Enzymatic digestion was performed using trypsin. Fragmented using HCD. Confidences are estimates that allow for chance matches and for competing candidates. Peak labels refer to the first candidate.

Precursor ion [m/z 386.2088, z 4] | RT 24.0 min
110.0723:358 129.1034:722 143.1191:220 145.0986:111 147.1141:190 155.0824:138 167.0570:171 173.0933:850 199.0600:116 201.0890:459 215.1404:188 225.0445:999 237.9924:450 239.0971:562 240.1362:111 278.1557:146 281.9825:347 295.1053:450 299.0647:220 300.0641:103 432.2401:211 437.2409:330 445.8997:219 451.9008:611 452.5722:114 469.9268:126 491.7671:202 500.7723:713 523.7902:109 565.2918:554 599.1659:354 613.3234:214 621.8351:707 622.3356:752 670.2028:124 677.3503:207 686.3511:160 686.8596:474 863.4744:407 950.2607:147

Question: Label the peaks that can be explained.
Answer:
147.1141: y1 +K
278.1557: y2 +M
863.4744: y7
432.2401: y7²⁺
500.7723: y8²⁺ +H
565.2918: y9²⁺ +E
621.8351: y10²⁺ +I
686.3511: y11²⁺ +E
129.1034: y1-H2O
491.7671: y8-H2O²⁺
613.3234: y10-NH3²⁺
677.3503: y11-H2O²⁺
143.1191: a2
110.0723: immonium H
622.3356: y10²⁺ M+1

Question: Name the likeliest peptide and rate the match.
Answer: {"VAEIEHAEKEKMK": "99%"}

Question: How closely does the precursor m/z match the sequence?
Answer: Compared with the calculated m/z (386.2053), the error amounts to +9.2 ppm.